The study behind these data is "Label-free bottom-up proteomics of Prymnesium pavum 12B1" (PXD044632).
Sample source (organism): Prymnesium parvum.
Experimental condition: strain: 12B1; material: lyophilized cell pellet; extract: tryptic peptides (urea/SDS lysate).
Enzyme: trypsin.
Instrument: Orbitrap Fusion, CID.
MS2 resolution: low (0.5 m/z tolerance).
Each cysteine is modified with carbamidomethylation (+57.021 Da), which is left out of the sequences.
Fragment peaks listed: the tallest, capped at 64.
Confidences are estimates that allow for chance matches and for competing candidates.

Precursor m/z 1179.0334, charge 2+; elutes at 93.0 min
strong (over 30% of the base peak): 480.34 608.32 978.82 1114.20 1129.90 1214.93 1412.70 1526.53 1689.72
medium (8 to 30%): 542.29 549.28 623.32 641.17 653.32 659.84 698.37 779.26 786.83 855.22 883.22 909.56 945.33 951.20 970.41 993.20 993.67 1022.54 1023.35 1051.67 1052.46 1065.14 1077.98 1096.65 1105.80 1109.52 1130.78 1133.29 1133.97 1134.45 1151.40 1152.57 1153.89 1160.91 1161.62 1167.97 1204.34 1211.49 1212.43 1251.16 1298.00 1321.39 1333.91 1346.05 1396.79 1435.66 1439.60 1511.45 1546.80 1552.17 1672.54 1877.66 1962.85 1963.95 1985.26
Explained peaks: y18++ at 978.82; y13 at 1412.70; y6 at 608.32; y15 at 1689.72; y4 at 480.34; y14 at 1526.53; b9 at 945.33; y11 at 1152.57; y20++ at 1065.14; y9 at 909.56
Call: EVGDPGLYNPYENTSLGASMSR 0.99
Elemental formula: C100H153N27O37S
Backbone bonds with an ion: 9 of 21
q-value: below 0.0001
Residues whose order the peaks leave open: E1-V2, G3-D4, P5-L7, P10-Y11, E12-N13, T14-L16, G17-A18, S19-R22